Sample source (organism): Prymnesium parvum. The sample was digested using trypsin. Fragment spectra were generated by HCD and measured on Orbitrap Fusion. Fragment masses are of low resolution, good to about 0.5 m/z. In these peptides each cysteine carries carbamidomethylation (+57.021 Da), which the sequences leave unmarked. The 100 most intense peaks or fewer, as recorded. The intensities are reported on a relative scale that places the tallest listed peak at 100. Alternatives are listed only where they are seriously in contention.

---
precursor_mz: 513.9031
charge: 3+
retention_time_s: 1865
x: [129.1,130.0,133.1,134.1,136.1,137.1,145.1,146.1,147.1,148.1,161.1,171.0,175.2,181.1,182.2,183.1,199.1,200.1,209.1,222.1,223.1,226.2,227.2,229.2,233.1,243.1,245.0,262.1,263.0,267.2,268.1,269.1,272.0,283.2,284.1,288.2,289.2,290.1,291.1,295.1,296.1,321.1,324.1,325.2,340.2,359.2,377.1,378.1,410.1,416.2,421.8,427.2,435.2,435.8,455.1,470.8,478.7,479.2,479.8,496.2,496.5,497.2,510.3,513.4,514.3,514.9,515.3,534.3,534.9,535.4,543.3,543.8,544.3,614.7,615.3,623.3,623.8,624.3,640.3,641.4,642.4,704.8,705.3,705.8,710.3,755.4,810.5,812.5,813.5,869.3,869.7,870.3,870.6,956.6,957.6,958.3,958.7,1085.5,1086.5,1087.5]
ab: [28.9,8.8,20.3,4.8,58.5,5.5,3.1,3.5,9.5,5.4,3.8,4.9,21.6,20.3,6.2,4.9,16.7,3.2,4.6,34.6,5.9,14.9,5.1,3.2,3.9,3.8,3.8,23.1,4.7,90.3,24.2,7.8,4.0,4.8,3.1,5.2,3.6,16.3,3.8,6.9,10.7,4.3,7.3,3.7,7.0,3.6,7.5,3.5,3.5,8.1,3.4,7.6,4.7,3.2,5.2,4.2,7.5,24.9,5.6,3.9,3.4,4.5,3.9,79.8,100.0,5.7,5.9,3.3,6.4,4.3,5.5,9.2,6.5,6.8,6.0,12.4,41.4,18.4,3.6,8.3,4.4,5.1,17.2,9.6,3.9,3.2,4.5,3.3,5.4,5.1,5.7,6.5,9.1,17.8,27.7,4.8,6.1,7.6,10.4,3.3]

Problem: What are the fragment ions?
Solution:
175.2: y1
288.2: y2
641.4: y5
755.4: y6
812.5: y7
869.7: y8
956.6: y9
479.2: y9^2
1085.5: y10
543.3: y10^2
623.8: y11^2
705.3: y12^2
295.1: b2
455.1: b3
267.2: a2
427.2: a3
416.2: y3 or y11^3
136.1: imm Y
642.4: y5+i

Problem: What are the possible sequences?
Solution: MYCESGGNKPQLR, secure

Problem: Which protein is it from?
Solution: BRK domain-containing protein (AB1Y20_013409, A0AB34IFQ7), residues 479 to 491.

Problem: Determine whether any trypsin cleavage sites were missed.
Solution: None were missed.

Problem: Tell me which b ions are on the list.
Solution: b2 and b3.